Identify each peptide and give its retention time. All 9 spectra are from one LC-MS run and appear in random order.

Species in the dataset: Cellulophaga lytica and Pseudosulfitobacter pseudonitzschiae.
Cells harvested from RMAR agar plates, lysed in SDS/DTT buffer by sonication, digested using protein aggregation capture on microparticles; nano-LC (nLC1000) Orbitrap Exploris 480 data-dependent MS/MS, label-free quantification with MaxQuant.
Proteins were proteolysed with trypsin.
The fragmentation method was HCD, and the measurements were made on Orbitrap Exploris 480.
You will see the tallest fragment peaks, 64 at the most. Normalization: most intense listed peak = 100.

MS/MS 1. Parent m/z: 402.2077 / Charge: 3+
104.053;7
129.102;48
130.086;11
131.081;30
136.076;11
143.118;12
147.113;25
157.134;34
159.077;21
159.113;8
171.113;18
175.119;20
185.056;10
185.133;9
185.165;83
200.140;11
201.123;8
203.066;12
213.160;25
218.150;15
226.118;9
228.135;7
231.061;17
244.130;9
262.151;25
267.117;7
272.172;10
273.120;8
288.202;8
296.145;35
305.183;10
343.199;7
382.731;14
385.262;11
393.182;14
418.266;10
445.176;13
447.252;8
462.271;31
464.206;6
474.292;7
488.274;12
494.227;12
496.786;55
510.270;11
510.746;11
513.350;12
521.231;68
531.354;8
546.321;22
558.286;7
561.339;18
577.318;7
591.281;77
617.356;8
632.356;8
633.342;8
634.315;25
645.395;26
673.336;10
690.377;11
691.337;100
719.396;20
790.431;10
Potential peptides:
1) ALDDASEDLKK (prob. 99%)
Interpreted peaks:
104.053;7 [none]
129.102;48 [y1-H2O]
130.086;11 [y1-NH3]
131.081;30 [none]
136.076;11 [none]
143.118;12 [none]
147.113;25 [y1]
157.134;34 [a2]
159.077;21 [none]
159.113;8 [none]
171.113;18 [none]
175.119;20 [none]
185.056;10 [none]
185.133;9 [none]
185.165;83 [none]
200.140;11 [none]
201.123;8 [none]
203.066;12 [none]
213.160;25 [none]
218.150;15 [none]
226.118;9 [none]
228.135;7 [none]
231.061;17 [none]
244.130;9 [none]
262.151;25 [none]
267.117;7 [none]
272.172;10 [none]
273.120;8 [none]
288.202;8 [none]
296.145;35 [none]
305.183;10 [none]
343.199;7 [none]
382.731;14 [none]
385.262;11 [none]
393.182;14 [none]
418.266;10 [none]
445.176;13 [none]
447.252;8 [none]
462.271;31 [none]
464.206;6 [none]
474.292;7 [none]
488.274;12 [none]
494.227;12 [none]
496.786;55 [none]
510.270;11 [none]
510.746;11 [y9++]
513.350;12 [none]
521.231;68 [none]
531.354;8 [none]
546.321;22 [none]
558.286;7 [y10-H2O++]
561.339;18 [none]
577.318;7 [none]
591.281;77 [none]
617.356;8 [none]
632.356;8 [y5]
633.342;8 [none]
634.315;25 [none]
645.395;26 [none]
673.336;10 [none]
690.377;11 [none]
691.337;100 [none]
719.396;20 [y6]
790.431;10 [y7]
RT (min): 13.1

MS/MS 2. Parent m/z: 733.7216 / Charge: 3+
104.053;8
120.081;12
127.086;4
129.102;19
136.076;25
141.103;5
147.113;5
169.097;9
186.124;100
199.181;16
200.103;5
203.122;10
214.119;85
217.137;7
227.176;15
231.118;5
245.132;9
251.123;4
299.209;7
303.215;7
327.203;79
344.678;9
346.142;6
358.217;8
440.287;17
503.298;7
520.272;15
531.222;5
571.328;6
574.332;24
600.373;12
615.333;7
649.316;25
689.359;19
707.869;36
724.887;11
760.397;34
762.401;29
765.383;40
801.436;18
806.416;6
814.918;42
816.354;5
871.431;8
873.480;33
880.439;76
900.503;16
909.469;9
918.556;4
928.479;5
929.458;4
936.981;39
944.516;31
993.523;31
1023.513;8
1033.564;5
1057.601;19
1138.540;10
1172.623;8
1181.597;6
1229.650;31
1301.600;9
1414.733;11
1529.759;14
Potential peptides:
1) NVLIMVDGQGDLALADAAERK (prob. 99%)
Interpreted peaks:
104.053;8 [immonium M]
120.081;12 [none]
127.086;4 [none]
129.102;19 [y1-H2O]
136.076;25 [none]
141.103;5 [none]
147.113;5 [y1]
169.097;9 [none]
186.124;100 [a2]
199.181;16 [LI-CO internal]
200.103;5 [none]
203.122;10 [MV-CO internal]
214.119;85 [b2]
217.137;7 [IM-CO internal]
227.176;15 [LI internal]
231.118;5 [MV internal]
245.132;9 [IM internal]
251.123;4 [none]
299.209;7 [a3]
303.215;7 [y2]
327.203;79 [b3]
344.678;9 [none]
346.142;6 [MVD internal]
358.217;8 [LIM internal]
440.287;17 [b4]
503.298;7 [y4]
520.272;15 [none]
531.222;5 [none]
571.328;6 [b5]
574.332;24 [y5]
600.373;12 [none]
615.333;7 [y12++]
649.316;25 [none]
689.359;19 [y6]
707.869;36 [y14++]
724.887;11 [none]
760.397;34 [y7]
762.401;29 [none]
765.383;40 [y15++]
801.436;18 [none]
806.416;6 [none]
814.918;42 [y16++]
816.354;5 [none]
871.431;8 [y17-H2O++]
873.480;33 [y8]
880.439;76 [y17++]
900.503;16 [none]
909.469;9 [none]
918.556;4 [none]
928.479;5 [none]
929.458;4 [none]
936.981;39 [y18++]
944.516;31 [y9]
993.523;31 [y19++]
1023.513;8 [none]
1033.564;5 [none]
1057.601;19 [y10]
1138.540;10 [none]
1172.623;8 [y11]
1181.597;6 [none]
1229.650;31 [y12]
1301.600;9 [none]
1414.733;11 [y14]
1529.759;14 [y15]
RT (min): 35.2

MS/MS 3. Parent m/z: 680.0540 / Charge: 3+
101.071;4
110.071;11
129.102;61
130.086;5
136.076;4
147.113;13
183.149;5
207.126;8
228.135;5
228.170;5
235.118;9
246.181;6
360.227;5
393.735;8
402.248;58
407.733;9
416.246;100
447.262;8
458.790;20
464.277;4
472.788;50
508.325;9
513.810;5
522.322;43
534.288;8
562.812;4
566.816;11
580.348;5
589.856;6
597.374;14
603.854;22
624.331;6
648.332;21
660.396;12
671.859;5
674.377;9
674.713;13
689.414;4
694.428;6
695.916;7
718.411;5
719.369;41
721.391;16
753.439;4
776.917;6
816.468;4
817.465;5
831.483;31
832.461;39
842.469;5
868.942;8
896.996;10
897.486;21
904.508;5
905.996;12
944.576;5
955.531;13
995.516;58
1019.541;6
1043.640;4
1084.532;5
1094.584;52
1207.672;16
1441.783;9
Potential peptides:
1) KVQLQPHIVYLANSSNVK (prob. 99%)
Interpreted peaks:
101.071;4 [immonium Q]
110.071;11 [immonium H]
129.102;61 [y1-H2O]
130.086;5 [y1-NH3]
136.076;4 [immonium Y]
147.113;13 [y1]
183.149;5 [none]
207.126;8 [PH-CO internal]
228.135;5 [VQ internal]
228.170;5 [b2]
235.118;9 [PH internal]
246.181;6 [y2]
360.227;5 [y3]
393.735;8 [none]
402.248;58 [none]
407.733;9 [b7-NH3++]
416.246;100 [b7++]
447.262;8 [y4]
458.790;20 [none]
464.277;4 [b8-NH3++]
472.788;50 [b8++]
508.325;9 [none]
513.810;5 [b9-NH3++]
522.322;43 [b9++]
534.288;8 [y5]
562.812;4 [none]
566.816;11 [none]
580.348;5 [b5-NH3]
589.856;6 [none]
597.374;14 [b5]
603.854;22 [b10++]
624.331;6 [none]
648.332;21 [y6]
660.396;12 [b11++]
671.859;5 [none]
674.377;9 [precursor-NH3+++]
674.713;13 [precursor-NH3+++ 13C]
689.414;4 [none]
694.428;6 [b6]
695.916;7 [b12++]
718.411;5 [none]
719.369;41 [y7]
721.391;16 [y13++]
753.439;4 [none]
776.917;6 [y14-NH3++]
816.468;4 [none]
817.465;5 [none]
831.483;31 [b7]
832.461;39 [y8]
842.469;5 [none]
868.942;8 [none]
896.996;10 [b16++]
897.486;21 [y16-NH3++]
904.508;5 [none]
905.996;12 [y16++]
944.576;5 [b8]
955.531;13 [y17++]
995.516;58 [y9]
1019.541;6 [none]
1043.640;4 [b9]
1084.532;5 [none]
1094.584;52 [y10]
1207.672;16 [y11]
1441.783;9 [y13]
RT (min): 24.0

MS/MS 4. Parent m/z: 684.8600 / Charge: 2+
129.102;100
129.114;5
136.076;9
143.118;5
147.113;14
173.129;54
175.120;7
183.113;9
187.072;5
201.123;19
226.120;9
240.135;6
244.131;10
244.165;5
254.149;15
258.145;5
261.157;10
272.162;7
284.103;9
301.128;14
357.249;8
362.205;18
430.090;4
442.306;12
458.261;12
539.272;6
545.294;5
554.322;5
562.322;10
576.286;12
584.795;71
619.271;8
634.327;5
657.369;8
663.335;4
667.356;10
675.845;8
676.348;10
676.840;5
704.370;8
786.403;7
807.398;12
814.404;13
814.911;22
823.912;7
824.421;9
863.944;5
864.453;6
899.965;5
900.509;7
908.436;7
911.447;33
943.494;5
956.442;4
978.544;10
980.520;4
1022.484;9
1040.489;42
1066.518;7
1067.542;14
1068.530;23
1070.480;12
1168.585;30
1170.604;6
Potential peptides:
1) TVKESFDTVTNK (prob. 90%)
Interpreted peaks:
129.102;100 [y1-H2O]
129.114;5 [none]
136.076;9 [none]
143.118;5 [none]
147.113;14 [y1]
173.129;54 [a2]
175.120;7 [none]
183.113;9 [b2-H2O]
187.072;5 [none]
201.123;19 [b2]
226.120;9 [none]
240.135;6 [KE-H2O internal]
244.131;10 [y2-NH3]
244.165;5 [none]
254.149;15 [none]
258.145;5 [KE internal]
261.157;10 [y2]
272.162;7 [none]
284.103;9 [none]
301.128;14 [none]
357.249;8 [none]
362.205;18 [y3]
430.090;4 [none]
442.306;12 [none]
458.261;12 [b4]
539.272;6 [none]
545.294;5 [b5]
554.322;5 [none]
562.322;10 [y5]
576.286;12 [y10-NH3++]
584.795;71 [y10++]
619.271;8 [none]
634.327;5 [y11++]
657.369;8 [none]
663.335;4 [none]
667.356;10 [none]
675.845;8 [precursor-H2O++]
676.348;10 [precursor-NH3++]
676.840;5 [none]
704.370;8 [none]
786.403;7 [none]
807.398;12 [b7]
814.404;13 [none]
814.911;22 [none]
823.912;7 [none]
824.421;9 [y7]
863.944;5 [none]
864.453;6 [none]
899.965;5 [none]
900.509;7 [none]
908.436;7 [b8]
911.447;33 [y8]
943.494;5 [none]
956.442;4 [none]
978.544;10 [none]
980.520;4 [none]
1022.484;9 [y9-H2O]
1040.489;42 [y9]
1066.518;7 [none]
1067.542;14 [none]
1068.530;23 [none]
1070.480;12 [none]
1168.585;30 [y10]
1170.604;6 [none]
RT (min): 15.1

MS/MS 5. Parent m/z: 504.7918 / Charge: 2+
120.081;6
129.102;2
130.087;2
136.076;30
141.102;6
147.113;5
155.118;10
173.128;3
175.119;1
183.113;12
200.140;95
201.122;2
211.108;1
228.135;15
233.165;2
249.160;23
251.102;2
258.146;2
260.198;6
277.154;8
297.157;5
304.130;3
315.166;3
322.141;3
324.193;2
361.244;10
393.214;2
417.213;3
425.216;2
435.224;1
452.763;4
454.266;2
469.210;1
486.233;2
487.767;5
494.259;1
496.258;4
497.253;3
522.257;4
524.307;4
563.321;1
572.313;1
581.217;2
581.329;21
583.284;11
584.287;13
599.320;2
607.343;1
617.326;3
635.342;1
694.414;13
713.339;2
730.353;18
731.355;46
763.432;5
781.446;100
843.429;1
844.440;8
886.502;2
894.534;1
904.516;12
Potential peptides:
1) NISLGYTLK (prob. 99%)
Interpreted peaks:
120.081;6 [none]
129.102;2 [y1-H2O]
130.087;2 [y1-NH3]
136.076;30 [immonium Y]
141.102;6 [none]
147.113;5 [y1]
155.118;10 [none]
173.128;3 [IS-CO internal]
175.119;1 [none]
183.113;12 [IS-H2O internal]
200.140;95 [a2]
201.122;2 [IS internal]
211.108;1 [b2-NH3]
228.135;15 [b2]
233.165;2 [none]
249.160;23 [none]
251.102;2 [none]
258.146;2 [SLG internal]
260.198;6 [y2]
277.154;8 [none]
297.157;5 [b3-H2O]
304.130;3 [GYT-H2O internal]
315.166;3 [b3]
322.141;3 [GYT internal]
324.193;2 [none]
361.244;10 [y3]
393.214;2 [none]
417.213;3 [none]
425.216;2 [none]
435.224;1 [LGYT internal]
452.763;4 [none]
454.266;2 [none]
469.210;1 [none]
486.233;2 [none]
487.767;5 [none]
494.259;1 [none]
496.258;4 [none]
497.253;3 [none]
522.257;4 [none]
524.307;4 [y4]
563.321;1 [y5-H2O]
572.313;1 [none]
581.217;2 [none]
581.329;21 [y5]
583.284;11 [none]
584.287;13 [none]
599.320;2 [none]
607.343;1 [none]
617.326;3 [none]
635.342;1 [none]
694.414;13 [y6]
713.339;2 [none]
730.353;18 [none]
731.355;46 [none]
763.432;5 [y7-H2O]
781.446;100 [y7]
843.429;1 [none]
844.440;8 [none]
886.502;2 [none]
894.534;1 [y8]
904.516;12 [none]
RT (min): 28.3

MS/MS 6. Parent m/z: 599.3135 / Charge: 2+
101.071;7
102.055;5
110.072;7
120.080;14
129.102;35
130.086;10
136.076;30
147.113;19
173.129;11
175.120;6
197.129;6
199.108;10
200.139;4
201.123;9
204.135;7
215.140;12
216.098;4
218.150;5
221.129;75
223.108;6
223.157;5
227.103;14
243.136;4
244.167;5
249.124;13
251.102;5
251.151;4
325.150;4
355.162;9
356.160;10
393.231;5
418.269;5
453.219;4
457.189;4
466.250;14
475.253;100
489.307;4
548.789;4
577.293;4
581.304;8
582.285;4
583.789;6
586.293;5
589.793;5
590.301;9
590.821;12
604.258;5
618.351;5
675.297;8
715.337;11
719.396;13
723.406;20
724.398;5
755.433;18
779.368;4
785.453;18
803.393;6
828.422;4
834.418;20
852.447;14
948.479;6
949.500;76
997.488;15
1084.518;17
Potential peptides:
1) TFPETEFAKK (prob. 95%)
2) TFPETEFKAK (prob. 5%)
Two adjacent residues could be the other way round.
Interpreted peaks (first sequence):
101.071;7 [none]
102.055;5 [immonium E]
110.072;7 [none]
120.080;14 [immonium F]
129.102;35 [y1-H2O]
130.086;10 [y1-NH3]
136.076;30 [none]
147.113;19 [y1]
173.129;11 [none]
175.120;6 [none]
197.129;6 [none]
199.108;10 [PE-CO internal]
200.139;4 [AK internal]
201.123;9 [none]
204.135;7 [none]
215.140;12 [none]
216.098;4 [none]
218.150;5 [none]
221.129;75 [a2]
223.108;6 [none]
223.157;5 [none]
227.103;14 [PE internal]
243.136;4 [none]
244.167;5 [none]
249.124;13 [b2]
251.102;5 [none]
251.151;4 [none]
325.150;4 [none]
355.162;9 [none]
356.160;10 [none]
393.231;5 [none]
418.269;5 [none]
453.219;4 [none]
457.189;4 [none]
466.250;14 [y8-H2O++]
475.253;100 [y8++]
489.307;4 [none]
548.789;4 [y9++]
577.293;4 [none]
581.304;8 [none]
582.285;4 [none]
583.789;6 [none]
586.293;5 [none]
589.793;5 [none]
590.301;9 [precursor-H2O++]
590.821;12 [none]
604.258;5 [PETEF internal]
618.351;5 [none]
675.297;8 [PETEFA internal]
715.337;11 [none]
719.396;13 [none]
723.406;20 [y6]
724.398;5 [none]
755.433;18 [none]
779.368;4 [none]
785.453;18 [none]
803.393;6 [none]
828.422;4 [none]
834.418;20 [none]
852.447;14 [y7]
948.479;6 [none]
949.500;76 [y8]
997.488;15 [none]
1084.518;17 [none]
RT (min): 20.3

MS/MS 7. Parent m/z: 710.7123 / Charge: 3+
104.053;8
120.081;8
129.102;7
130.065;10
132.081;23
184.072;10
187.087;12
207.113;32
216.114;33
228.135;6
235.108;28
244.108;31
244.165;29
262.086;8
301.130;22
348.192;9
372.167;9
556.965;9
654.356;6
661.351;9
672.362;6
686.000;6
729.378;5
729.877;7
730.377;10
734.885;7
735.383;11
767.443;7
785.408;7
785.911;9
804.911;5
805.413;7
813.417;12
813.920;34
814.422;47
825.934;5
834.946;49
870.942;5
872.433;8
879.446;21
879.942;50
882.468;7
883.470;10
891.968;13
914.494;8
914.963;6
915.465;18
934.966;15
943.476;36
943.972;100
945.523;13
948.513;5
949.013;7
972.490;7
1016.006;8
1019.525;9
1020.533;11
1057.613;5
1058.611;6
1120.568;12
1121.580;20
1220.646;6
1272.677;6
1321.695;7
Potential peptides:
1) SFLNPLDAGTTVGKGEGIEPK (prob. 99%)
Interpreted peaks:
104.053;8 [none]
120.081;8 [immonium F]
129.102;7 [y1-H2O]
130.065;10 [none]
132.081;23 [none]
184.072;10 [none]
187.087;12 [none]
207.113;32 [a2]
216.114;33 [none]
228.135;6 [LN internal]
235.108;28 [b2]
244.108;31 [none]
244.165;29 [y2]
262.086;8 [none]
301.130;22 [none]
348.192;9 [b3]
372.167;9 [none]
556.965;9 [none]
654.356;6 [b6-H2O]
661.351;9 [none]
672.362;6 [b6]
686.000;6 [none]
729.378;5 [y7]
729.877;7 [b15++]
730.377;10 [b15++ 13C]
734.885;7 [none]
735.383;11 [none]
767.443;7 [none]
785.408;7 [b16-H2O++]
785.911;9 [b16-H2O++ 13C]
804.911;5 [none]
805.413;7 [none]
813.417;12 [none]
813.920;34 [b17-H2O++]
814.422;47 [b17-H2O++ 13C]
825.934;5 [y17-H2O++]
834.946;49 [y17++]
870.942;5 [b18-NH3++]
872.433;8 [none]
879.446;21 [b18++]
879.942;50 [none]
882.468;7 [none]
883.470;10 [none]
891.968;13 [y18++]
914.494;8 [y9]
914.963;6 [none]
915.465;18 [b9]
934.966;15 [b19-H2O++]
943.476;36 [none]
943.972;100 [b19++]
945.523;13 [none]
948.513;5 [y19++]
949.013;7 [y19++ 13C]
972.490;7 [none]
1016.006;8 [none]
1019.525;9 [none]
1020.533;11 [none]
1057.613;5 [none]
1058.611;6 [none]
1120.568;12 [none]
1121.580;20 [none]
1220.646;6 [none]
1272.677;6 [y13]
1321.695;7 [none]
Probably co-isolated: GWGAMGTFTVTHDISKYTR, 3+, precursor 710.01. Ions: b2 244.108, b3 301.130, b4 372.167, y6 767.443, y7 882.468, y8 1019.525, y9 1120.568
RT (min): 31.6

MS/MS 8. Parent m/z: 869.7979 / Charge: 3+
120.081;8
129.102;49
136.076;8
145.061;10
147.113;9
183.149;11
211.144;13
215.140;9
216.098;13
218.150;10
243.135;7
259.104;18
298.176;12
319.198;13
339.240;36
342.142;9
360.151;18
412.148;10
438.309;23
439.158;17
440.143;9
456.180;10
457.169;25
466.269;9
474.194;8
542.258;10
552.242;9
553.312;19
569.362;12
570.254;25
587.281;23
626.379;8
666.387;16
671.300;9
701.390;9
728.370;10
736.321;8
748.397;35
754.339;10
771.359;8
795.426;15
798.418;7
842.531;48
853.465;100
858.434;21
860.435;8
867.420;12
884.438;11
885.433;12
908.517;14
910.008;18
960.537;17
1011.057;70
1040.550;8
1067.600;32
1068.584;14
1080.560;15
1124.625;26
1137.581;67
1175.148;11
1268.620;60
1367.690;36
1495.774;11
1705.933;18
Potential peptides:
1) SGNTNLTTIPIKVMGGDLEISFTAK (prob. 99%)
Interpreted peaks:
120.081;8 [immonium F]
129.102;49 [y1-H2O]
136.076;8 [none]
145.061;10 [b2]
147.113;9 [y1]
183.149;11 [IP-CO internal]
211.144;13 [IP internal]
215.140;9 [LT internal]
216.098;13 [NT internal]
218.150;10 [y2]
243.135;7 [LE internal]
259.104;18 [b3]
298.176;12 [none]
319.198;13 [y3]
339.240;36 [PIK internal]
342.142;9 [b4-H2O]
360.151;18 [b4]
412.148;10 [none]
438.309;23 [PIKV internal]
439.158;17 [none]
440.143;9 [none]
456.180;10 [b5-H2O]
457.169;25 [b5-NH3]
466.269;9 [y4]
474.194;8 [b5]
542.258;10 [none]
552.242;9 [none]
553.312;19 [none]
569.362;12 [none]
570.254;25 [b6-NH3]
587.281;23 [b6]
626.379;8 [none]
666.387;16 [y6]
671.300;9 [b7-NH3]
701.390;9 [none]
728.370;10 [none]
736.321;8 [none]
748.397;35 [y14++]
754.339;10 [none]
771.359;8 [b8-H2O]
795.426;15 [y7]
798.418;7 [none]
842.531;48 [none]
853.465;100 [y16++]
858.434;21 [none]
860.435;8 [none]
867.420;12 [none]
884.438;11 [b9-H2O]
885.433;12 [b9-NH3]
908.517;14 [y8]
910.008;18 [y17++]
960.537;17 [y18++]
1011.057;70 [y19++]
1040.550;8 [none]
1067.600;32 [y20++]
1068.584;14 [none]
1080.560;15 [y10]
1124.625;26 [y21++]
1137.581;67 [y11]
1175.148;11 [y22++]
1268.620;60 [y12]
1367.690;36 [y13]
1495.774;11 [y14]
1705.933;18 [y16]
RT (min): 43.0

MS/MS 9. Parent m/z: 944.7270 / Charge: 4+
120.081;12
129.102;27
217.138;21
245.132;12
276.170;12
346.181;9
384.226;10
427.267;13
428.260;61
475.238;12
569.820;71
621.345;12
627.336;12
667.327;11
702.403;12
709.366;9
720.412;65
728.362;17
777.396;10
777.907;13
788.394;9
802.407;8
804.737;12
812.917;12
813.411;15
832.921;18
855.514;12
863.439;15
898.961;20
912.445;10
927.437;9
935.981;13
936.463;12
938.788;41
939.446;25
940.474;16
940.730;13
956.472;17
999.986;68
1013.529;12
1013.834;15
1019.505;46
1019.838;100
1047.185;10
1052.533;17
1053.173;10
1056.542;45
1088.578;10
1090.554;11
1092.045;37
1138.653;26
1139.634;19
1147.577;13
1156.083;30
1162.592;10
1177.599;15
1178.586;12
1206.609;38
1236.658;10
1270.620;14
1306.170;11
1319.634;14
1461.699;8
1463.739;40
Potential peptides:
1) MLTFKVPSFNAQTQAISDATAHYDPADLRGLGPSR (prob. 99%)
Interpreted peaks:
120.081;12 [immonium F]
129.102;27 [none]
217.138;21 [a2]
245.132;12 [b2]
276.170;12 [FK internal]
346.181;9 [b3]
384.226;10 [none]
427.267;13 [none]
428.260;61 [y8++]
475.238;12 [b4-H2O]
569.820;71 [y11++]
621.345;12 [b5]
627.336;12 [y12++]
667.327;11 [none]
702.403;12 [b6-H2O]
709.366;9 [none]
720.412;65 [b6]
728.362;17 [y21+++]
777.396;10 [y14++]
777.907;13 [none]
788.394;9 [b14-H2O++]
802.407;8 [none]
804.737;12 [y23+++]
812.917;12 [y15++]
813.411;15 [none]
832.921;18 [b15++]
855.514;12 [y8]
863.439;15 [y16++]
898.961;20 [y17++]
912.445;10 [b25+++]
927.437;9 [none]
935.981;13 [none]
936.463;12 [none]
938.788;41 [none]
939.446;25 [none]
940.474;16 [precursor-NH3++++]
940.730;13 [precursor-NH3++++ 13C]
956.472;17 [y18++]
999.986;68 [y19++]
1013.529;12 [none]
1013.834;15 [none]
1019.505;46 [y29+++]
1019.838;100 [y29+++ 13C]
1047.185;10 [none]
1052.533;17 [y30+++]
1053.173;10 [none]
1056.542;45 [y20++]
1088.578;10 [none]
1090.554;11 [none]
1092.045;37 [y21++]
1138.653;26 [y11]
1139.634;19 [none]
1147.577;13 [none]
1156.083;30 [y22++]
1162.592;10 [none]
1177.599;15 [none]
1178.586;12 [none]
1206.609;38 [y23++]
1236.658;10 [b11]
1270.620;14 [y24++]
1306.170;11 [y25++]
1319.634;14 [b24++]
1461.699;8 [none]
1463.739;40 [none]
RT (min): 39.0